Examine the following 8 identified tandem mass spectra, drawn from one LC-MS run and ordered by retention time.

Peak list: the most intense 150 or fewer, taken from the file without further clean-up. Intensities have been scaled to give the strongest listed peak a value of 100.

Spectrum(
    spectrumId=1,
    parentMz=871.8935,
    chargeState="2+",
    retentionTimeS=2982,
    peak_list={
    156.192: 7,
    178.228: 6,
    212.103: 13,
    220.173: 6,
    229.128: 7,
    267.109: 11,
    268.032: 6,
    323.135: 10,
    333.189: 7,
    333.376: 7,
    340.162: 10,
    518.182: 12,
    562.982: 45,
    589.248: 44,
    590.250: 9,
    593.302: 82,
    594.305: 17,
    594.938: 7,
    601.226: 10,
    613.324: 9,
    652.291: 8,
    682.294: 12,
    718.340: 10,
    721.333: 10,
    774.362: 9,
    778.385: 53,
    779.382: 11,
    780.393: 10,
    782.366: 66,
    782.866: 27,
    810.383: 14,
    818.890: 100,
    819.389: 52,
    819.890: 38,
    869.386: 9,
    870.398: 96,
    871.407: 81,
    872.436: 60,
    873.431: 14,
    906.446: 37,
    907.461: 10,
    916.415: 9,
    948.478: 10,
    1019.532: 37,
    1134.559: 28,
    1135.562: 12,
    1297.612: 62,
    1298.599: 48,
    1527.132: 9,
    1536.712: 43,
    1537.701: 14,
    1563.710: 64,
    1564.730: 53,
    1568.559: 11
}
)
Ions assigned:
333.189	y3
593.302	y5
778.385	y7
906.446	y8
1019.532	y9
1134.559	y10
1297.612	y11
1536.712	y13-NH3
594.305	y5 isotope
779.382	y7 isotope
780.393	y7 2nd isotope
1135.562	y10 isotope
Possible peptides:
1. [Acetyl]-M[Oxidation]QQYDLQGQPYGTR	secure, 99%
Calculated monoisotopic mass: 1741.7730 Da
Bond coverage: 7 of 13
Organism: Homo sapiens
Observed mass: 1741.772 Da

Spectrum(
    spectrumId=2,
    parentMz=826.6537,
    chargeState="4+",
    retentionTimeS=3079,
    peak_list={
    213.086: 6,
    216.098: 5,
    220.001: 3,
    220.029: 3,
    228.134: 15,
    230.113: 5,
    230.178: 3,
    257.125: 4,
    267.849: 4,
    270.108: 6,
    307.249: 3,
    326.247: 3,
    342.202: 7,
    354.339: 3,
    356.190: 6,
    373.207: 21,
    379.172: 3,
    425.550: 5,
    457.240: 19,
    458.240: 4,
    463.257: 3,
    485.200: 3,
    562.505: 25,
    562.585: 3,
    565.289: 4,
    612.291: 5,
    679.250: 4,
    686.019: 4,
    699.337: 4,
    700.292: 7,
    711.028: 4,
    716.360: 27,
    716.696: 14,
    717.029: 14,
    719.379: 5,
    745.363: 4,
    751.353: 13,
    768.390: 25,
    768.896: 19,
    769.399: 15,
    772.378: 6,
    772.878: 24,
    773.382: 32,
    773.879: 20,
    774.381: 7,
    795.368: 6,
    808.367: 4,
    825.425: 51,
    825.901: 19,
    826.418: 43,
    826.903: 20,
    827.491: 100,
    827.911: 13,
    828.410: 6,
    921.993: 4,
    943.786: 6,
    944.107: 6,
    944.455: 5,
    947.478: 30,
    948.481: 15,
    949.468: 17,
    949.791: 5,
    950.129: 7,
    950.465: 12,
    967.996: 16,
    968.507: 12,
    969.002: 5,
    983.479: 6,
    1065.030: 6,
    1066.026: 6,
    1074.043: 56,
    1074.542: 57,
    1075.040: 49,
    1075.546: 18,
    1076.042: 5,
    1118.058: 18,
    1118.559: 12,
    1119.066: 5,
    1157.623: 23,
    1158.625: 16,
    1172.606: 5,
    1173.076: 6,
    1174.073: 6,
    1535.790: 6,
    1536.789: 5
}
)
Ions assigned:
463.257	y5
947.478	y10
1157.623	y12
1535.790	y16
768.390	y16²⁺
967.996	y20²⁺
1074.043	y22²⁺
716.360	y22³⁺
745.363	y23³⁺
949.468	y29³⁺
228.134	b2
356.190	b3
457.240	b4
1065.030	y22-H2O²⁺
1173.076	y24-NH3²⁺
795.368	b8-H2O
213.086	PD internal
216.098	SQ internal
230.113	QT internal
257.125	QQ internal
270.108	PDG internal
379.172	PSGH internal
485.200	PDGSQ internal
458.240	b4 isotope
716.696	y22³⁺ isotope
717.029	y22³⁺ 2nd isotope
768.896	y16²⁺ isotope
769.399	y16²⁺ 2nd isotope
948.481	y10 isotope
1074.542	y22²⁺ isotope
1075.040	y22²⁺ 2nd isotope
1075.546	y22²⁺ 3rd isotope
1158.625	y12 isotope
1536.789	y16 isotope
Possible peptides:
1. VQQTPDGSQQSPDGTQLPSGHPLPATSQGTASK selected as M+1	probable, 90%
Calculated monoisotopic mass: 3301.5811 Da
Bond coverage: 10 of 32
Organism: Homo sapiens
Observed mass: 3302.586 Da (M+1 peak)

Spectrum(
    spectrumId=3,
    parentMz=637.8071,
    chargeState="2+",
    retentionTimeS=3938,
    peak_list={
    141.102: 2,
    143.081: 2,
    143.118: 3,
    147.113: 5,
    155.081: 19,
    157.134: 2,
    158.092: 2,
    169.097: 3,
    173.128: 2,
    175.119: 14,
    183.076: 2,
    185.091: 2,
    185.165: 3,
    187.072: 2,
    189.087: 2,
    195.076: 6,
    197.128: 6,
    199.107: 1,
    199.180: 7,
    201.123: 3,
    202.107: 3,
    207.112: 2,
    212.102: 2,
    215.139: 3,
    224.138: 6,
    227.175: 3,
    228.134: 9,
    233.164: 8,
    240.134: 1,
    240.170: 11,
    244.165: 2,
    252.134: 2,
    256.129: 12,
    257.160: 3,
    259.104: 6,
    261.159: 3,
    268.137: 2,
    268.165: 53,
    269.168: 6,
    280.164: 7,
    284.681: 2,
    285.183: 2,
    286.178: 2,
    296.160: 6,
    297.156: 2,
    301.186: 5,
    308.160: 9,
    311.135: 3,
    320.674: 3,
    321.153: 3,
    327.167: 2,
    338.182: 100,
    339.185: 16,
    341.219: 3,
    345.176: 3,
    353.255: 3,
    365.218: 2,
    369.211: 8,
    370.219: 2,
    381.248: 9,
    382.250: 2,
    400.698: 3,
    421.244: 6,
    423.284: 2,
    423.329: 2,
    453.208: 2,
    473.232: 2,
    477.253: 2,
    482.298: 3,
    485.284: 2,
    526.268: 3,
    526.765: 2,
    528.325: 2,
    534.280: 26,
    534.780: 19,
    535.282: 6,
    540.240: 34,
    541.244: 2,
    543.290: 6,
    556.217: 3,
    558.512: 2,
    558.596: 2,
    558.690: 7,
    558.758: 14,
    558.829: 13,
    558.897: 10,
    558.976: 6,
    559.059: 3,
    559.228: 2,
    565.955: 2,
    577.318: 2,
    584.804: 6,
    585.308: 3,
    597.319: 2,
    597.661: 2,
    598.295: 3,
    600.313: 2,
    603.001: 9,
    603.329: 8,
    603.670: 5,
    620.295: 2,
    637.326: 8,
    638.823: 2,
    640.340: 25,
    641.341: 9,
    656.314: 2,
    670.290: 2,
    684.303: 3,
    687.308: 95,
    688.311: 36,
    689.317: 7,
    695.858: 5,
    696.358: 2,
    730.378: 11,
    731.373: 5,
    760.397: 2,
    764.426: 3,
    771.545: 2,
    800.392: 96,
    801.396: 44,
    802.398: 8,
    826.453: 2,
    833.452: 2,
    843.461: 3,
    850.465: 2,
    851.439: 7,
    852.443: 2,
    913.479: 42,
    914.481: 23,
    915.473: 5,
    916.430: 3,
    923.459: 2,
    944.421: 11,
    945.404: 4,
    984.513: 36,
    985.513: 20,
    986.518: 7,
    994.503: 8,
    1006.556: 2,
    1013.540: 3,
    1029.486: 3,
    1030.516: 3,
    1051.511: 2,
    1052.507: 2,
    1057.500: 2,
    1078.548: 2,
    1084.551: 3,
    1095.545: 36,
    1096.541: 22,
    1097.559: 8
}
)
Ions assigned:
175.119	y1
338.182	y2
453.208	y3
540.240	y4
687.308	y5
800.392	y6
400.698	y6²⁺
913.479	y7
984.513	y8
543.290	y9²⁺
158.092	y1-NH3
321.153	y2-NH3
534.280	y9-H2O²⁺
199.180	II-CO internal
227.175	II internal
233.164	IF-CO internal
261.159	IF internal
268.165	TAI-H2O internal
286.178	TAI internal
269.168	TAI-H2O internal isotope
339.185	y2 isotope
534.780	y9-H2O²⁺ isotope
535.282	y9-H2O²⁺ 2nd isotope
541.244	y4 isotope
688.311	y5 isotope
689.317	y5 2nd isotope
801.396	y6 isotope
802.398	y6 2nd isotope
914.481	y7 isotope
985.513	y8 isotope
986.518	y8 2nd isotope
Possible peptides:
1. [Acetyl]-M[Oxidation]TAIIFSDYR	secure, 99%
Calculated monoisotopic mass: 1273.6013 Da
Bond coverage: 9 of 9
Organism: Homo sapiens
Observed mass: 1273.600 Da

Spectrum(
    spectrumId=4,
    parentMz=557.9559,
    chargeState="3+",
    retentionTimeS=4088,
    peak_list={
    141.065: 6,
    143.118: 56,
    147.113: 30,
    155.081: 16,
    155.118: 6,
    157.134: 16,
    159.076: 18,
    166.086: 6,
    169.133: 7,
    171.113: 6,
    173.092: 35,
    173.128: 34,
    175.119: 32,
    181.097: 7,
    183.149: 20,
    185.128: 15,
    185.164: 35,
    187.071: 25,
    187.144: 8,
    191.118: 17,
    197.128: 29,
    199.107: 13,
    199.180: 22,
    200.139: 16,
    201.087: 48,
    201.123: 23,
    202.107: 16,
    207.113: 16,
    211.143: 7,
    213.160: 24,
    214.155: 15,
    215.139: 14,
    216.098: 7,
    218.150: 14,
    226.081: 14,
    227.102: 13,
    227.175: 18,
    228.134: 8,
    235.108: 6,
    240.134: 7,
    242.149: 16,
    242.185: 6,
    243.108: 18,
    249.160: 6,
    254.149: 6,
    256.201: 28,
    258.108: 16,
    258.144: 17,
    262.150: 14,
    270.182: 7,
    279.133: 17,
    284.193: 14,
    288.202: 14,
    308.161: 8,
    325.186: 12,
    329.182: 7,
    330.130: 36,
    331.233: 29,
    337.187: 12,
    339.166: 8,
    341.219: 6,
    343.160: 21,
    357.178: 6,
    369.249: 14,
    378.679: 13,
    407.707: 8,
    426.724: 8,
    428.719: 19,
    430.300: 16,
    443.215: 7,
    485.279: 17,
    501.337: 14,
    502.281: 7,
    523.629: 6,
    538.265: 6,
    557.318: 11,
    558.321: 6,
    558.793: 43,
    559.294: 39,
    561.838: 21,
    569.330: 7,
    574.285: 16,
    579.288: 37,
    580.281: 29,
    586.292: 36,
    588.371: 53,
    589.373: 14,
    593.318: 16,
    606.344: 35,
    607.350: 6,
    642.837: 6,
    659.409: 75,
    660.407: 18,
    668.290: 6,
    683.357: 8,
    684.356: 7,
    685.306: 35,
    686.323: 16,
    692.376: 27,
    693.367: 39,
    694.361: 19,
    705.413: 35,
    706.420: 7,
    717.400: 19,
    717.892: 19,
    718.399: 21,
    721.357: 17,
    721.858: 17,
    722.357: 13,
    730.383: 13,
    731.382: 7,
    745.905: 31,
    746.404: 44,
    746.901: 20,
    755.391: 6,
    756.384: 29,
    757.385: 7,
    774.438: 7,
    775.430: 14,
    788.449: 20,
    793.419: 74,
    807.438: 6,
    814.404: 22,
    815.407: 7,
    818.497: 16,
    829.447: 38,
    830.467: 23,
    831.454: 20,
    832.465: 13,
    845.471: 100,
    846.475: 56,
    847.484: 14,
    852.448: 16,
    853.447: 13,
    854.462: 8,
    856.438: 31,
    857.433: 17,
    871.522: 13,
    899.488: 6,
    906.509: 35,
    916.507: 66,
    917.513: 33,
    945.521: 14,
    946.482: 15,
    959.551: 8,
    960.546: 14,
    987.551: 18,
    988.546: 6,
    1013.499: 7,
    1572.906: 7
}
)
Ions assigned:
147.113	y1
218.150	y2
331.233	y3
430.300	y4
501.337	y5
588.371	y6
659.409	y7
788.449	y8
845.471	y9
916.507	y10
987.551	y11
201.087	b2
330.130	b3
443.215	b4
200.139	y2-H2O
201.123	y2-NH3
899.488	y10-NH3
668.290	b6-NH3
173.092	a2
240.134	SAV-H2O internal
258.108	AGE internal
258.144	SAV internal
329.182	ASAV internal
357.178	Q[Deamidated]IN internal
589.373	y6 isotope
660.407	y7 isotope
846.475	y9 isotope
847.484	y9 2nd isotope
917.513	y10 isotope
988.546	y11 isotope
Possible peptides:
1. AEQ[Deamidated]INQAAGEASAVLAK	secure, 98%
Calculated monoisotopic mass: 1670.8475 Da
Bond coverage: 14 of 16
Organism: Homo sapiens
Observed mass: 1670.846 Da

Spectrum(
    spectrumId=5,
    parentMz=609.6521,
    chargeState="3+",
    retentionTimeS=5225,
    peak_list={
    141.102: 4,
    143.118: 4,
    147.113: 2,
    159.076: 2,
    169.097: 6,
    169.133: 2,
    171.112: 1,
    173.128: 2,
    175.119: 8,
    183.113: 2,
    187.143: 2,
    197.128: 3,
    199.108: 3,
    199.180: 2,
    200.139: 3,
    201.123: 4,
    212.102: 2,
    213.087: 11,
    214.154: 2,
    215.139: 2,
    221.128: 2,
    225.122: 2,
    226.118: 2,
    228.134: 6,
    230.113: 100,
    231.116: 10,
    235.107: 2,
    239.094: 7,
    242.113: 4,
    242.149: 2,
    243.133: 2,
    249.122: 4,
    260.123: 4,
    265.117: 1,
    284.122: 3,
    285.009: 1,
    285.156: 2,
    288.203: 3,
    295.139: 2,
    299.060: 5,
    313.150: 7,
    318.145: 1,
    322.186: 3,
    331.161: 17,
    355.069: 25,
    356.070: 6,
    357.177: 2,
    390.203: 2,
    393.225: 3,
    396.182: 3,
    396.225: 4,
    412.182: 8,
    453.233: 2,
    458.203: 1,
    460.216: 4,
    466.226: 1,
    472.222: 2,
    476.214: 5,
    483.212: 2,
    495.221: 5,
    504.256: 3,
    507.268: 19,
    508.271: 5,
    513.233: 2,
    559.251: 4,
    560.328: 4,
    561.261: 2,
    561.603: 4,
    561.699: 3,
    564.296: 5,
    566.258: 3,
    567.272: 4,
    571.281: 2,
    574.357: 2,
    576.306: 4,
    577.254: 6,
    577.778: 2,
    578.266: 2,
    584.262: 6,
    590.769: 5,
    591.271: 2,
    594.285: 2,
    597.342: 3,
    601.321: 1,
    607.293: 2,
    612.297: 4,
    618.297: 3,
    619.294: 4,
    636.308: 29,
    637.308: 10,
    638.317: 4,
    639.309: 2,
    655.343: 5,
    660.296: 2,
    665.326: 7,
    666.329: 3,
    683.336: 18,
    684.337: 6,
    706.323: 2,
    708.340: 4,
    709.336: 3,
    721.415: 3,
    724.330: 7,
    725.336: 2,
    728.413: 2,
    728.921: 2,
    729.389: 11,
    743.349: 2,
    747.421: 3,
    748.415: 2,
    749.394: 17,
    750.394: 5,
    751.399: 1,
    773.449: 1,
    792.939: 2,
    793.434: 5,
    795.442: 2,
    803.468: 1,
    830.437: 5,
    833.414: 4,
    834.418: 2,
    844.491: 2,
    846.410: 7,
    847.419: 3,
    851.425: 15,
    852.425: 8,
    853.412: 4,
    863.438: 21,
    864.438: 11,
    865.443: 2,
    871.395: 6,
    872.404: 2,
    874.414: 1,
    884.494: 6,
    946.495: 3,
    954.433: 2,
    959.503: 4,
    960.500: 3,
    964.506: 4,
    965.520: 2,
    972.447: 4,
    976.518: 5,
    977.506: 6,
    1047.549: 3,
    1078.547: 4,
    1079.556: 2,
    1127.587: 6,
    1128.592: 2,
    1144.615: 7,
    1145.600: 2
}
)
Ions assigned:
175.119	y1
322.186	y2
393.225	y3
507.268	y4
636.308	y5
749.394	y6
863.438	y7
976.518	y8
1047.549	y9
1144.615	y10
169.097	b2
226.118	b3
483.212	b5
584.262	b6
683.336	b7
851.425	b9
964.506	b10
1078.547	b11
846.410	y7-NH3
959.503	y8-NH3
1127.587	y10-NH3
564.296	y10-NH3²⁺
566.258	b6-H2O
665.326	b7-H2O
833.414	b9-H2O
946.495	b10-H2O
141.102	a2
655.343	a7
284.122	PGE internal
357.177	NLQ[Deamidated] internal
396.225	PALN internal
412.182	PGEQ internal
513.233	PGEQT internal
612.297	PGEQTV internal
508.271	y4 isotope
637.308	y5 isotope
638.317	y5 2nd isotope
666.329	b7-H2O isotope
684.337	b7 isotope
750.394	y6 isotope
751.399	y6 2nd isotope
834.418	b9-H2O isotope
847.419	y7-NH3 isotope
852.425	b9 isotope
864.438	y7 isotope
865.443	y7 2nd isotope
960.500	y8-NH3 isotope
1079.556	b11 isotope
1128.592	y10-NH3 isotope
Possible peptides:
1. APGEQTVPALNLQ[Deamidated]NAFR	secure, 98%
Calculated monoisotopic mass: 1825.9323 Da
Bond coverage: 14 of 16
Organism: Homo sapiens
Observed mass: 1825.934 Da

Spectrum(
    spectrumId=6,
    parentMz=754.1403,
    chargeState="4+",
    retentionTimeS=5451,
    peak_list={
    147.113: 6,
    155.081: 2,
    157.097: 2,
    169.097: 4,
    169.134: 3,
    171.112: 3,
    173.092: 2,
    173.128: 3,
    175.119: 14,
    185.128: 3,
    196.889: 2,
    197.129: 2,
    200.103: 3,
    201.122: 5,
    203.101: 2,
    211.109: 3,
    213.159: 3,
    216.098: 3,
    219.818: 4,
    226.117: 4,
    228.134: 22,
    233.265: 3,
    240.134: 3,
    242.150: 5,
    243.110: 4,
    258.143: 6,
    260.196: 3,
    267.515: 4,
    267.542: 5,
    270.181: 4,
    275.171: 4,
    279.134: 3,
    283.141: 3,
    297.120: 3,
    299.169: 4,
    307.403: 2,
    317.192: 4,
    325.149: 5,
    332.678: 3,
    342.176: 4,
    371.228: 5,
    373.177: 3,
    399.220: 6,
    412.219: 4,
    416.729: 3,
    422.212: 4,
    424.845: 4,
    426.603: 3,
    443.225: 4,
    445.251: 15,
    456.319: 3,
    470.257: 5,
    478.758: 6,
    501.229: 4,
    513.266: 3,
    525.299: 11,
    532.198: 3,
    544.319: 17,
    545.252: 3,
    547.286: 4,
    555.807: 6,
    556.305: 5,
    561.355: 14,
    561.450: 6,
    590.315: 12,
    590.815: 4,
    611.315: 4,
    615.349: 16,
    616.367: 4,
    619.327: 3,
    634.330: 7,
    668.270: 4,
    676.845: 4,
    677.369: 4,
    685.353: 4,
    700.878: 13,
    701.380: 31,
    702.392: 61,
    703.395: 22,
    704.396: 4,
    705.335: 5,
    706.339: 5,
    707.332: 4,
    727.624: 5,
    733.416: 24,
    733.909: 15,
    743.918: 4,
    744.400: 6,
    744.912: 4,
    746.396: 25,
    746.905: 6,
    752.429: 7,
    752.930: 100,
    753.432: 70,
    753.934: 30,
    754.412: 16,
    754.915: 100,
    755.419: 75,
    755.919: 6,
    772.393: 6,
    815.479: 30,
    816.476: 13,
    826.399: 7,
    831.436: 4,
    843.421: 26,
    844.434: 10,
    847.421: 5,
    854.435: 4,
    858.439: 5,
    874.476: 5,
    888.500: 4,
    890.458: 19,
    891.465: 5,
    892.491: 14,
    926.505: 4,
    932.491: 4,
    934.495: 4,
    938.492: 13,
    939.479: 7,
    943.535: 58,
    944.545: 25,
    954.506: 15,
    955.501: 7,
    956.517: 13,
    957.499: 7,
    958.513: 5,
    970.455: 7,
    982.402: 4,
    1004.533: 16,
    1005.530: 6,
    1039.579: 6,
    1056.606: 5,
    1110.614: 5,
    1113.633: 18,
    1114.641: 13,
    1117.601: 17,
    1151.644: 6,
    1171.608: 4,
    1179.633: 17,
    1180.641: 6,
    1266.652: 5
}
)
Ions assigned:
175.119	y1
317.192	y3
445.251	y4
544.319	y5
615.349	y6
702.392	y7
815.479	y8
943.535	y9
1056.606	y10
1113.633	y11
858.439	y17²⁺
228.134	b2
342.176	b3
443.225	b4
772.393	b7
843.421	b8
956.517	b9
685.353	y7-NH3
926.505	y9-NH3
1039.579	y10-NH3
211.109	b2-NH3
325.149	b3-NH3
826.399	b8-NH3
938.492	b9-H2O
939.479	b9-NH3
171.112	GI internal
173.128	SL-CO internal
185.128	AI internal
200.103	QA internal
201.122	SL internal
213.159	IV internal
216.098	NT internal
240.134	SAV-H2O internal
242.150	IQ internal
243.110	QN internal
258.143	SAV internal
299.169	QGI internal
371.228	LSAV internal
703.395	y7 isotope
704.396	y7 2nd isotope
816.476	y8 isotope
944.545	y9 isotope
1114.641	y11 isotope
Possible peptides:
1. VQNTSLEAIVQNASSDNQGIQLSAVQAAR selected as M+1	probable, 90%
Calculated monoisotopic mass: 3011.5272 Da
Bond coverage: 17 of 28
Organism: Homo sapiens
Observed mass: 3012.532 Da (M+1 peak)

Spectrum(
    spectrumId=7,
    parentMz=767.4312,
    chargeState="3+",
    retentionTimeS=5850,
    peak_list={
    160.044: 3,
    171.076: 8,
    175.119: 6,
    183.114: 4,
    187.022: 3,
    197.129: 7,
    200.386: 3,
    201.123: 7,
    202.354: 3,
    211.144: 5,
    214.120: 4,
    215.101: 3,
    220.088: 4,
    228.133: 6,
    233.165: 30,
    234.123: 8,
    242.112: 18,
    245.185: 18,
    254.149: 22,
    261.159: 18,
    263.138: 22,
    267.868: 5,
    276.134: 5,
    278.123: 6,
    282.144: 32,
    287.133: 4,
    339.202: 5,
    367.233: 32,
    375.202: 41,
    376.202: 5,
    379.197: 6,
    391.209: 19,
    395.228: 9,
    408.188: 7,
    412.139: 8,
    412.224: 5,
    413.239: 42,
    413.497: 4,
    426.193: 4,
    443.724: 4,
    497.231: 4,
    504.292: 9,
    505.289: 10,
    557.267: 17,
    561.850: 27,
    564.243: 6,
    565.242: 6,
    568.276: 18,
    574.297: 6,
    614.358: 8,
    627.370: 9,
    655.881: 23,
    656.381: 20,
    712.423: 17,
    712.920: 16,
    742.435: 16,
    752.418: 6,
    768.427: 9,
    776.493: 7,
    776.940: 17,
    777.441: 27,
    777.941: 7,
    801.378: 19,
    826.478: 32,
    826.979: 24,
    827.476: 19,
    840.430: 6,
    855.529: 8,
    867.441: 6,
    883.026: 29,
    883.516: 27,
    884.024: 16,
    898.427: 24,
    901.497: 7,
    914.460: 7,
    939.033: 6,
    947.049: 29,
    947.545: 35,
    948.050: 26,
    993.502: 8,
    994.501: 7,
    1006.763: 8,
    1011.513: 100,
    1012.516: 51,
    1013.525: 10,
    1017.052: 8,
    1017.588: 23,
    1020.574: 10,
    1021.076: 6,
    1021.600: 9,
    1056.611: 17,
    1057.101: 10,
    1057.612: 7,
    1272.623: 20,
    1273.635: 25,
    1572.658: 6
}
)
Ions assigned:
175.119	y1
627.370	y12²⁺
655.881	y13²⁺
712.423	y14²⁺
776.940	y15²⁺
826.478	y16²⁺
883.026	y17²⁺
947.049	y18²⁺
1020.574	y19²⁺
171.076	b2-H2O
242.112	b3-H2O
656.381	y13²⁺ isotope
712.920	y14²⁺ isotope
777.441	y15²⁺ isotope
777.941	y15²⁺ 2nd isotope
826.979	y16²⁺ isotope
827.476	y16²⁺ 2nd isotope
947.545	y18²⁺ isotope
948.050	y18²⁺ 2nd isotope
1021.076	y19²⁺ isotope
Possible peptides:
1. STAFQLVELGPGRGTLVGDILR selected as M+1	probable, 90%
Calculated monoisotopic mass: 2298.2696 Da
Bond coverage: 9 of 21
Organism: Homo sapiens
Observed mass: 2299.272 Da (M+1 peak)

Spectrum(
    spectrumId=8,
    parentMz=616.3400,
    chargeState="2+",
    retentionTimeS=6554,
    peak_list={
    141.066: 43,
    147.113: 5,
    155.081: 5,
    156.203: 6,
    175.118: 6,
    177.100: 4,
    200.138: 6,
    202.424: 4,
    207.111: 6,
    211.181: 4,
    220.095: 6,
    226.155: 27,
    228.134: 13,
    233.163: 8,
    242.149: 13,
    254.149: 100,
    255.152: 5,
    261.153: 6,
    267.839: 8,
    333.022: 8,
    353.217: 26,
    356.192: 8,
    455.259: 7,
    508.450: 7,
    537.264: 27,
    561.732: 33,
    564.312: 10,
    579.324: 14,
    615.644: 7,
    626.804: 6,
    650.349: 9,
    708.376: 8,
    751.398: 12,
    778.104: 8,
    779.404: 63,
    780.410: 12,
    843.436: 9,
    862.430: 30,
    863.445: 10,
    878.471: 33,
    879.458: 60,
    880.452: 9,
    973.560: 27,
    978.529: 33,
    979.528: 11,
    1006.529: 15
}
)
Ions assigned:
147.113	y1
261.153	y3
537.264	y5
650.349	y6
751.398	y7
879.458	y8
978.529	y9
141.066	b1
254.149	b2
353.217	b3
862.430	y8-NH3
564.312	b5-H2O
226.155	a2
200.138	VQ-CO internal
228.134	VQ internal
255.152	b2 isotope
979.528	y9 isotope
Possible peptides:
1. [Carbamyl]-PLVQTIFEGGK	secure, 99%
Calculated monoisotopic mass: 1230.6608 Da
Bond coverage: 8 of 10
Organism: Homo sapiens
Observed mass: 1230.665 Da

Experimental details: The sample was sourced from Homo sapiens. Sample conditions: strain: NB4; material: cells; medium: RPMI-1640; method: label-free nanoLC-MS/MS, Q Exactive, Top10 HCD. The sample was digested using trypsin. Fragmentation | HCD.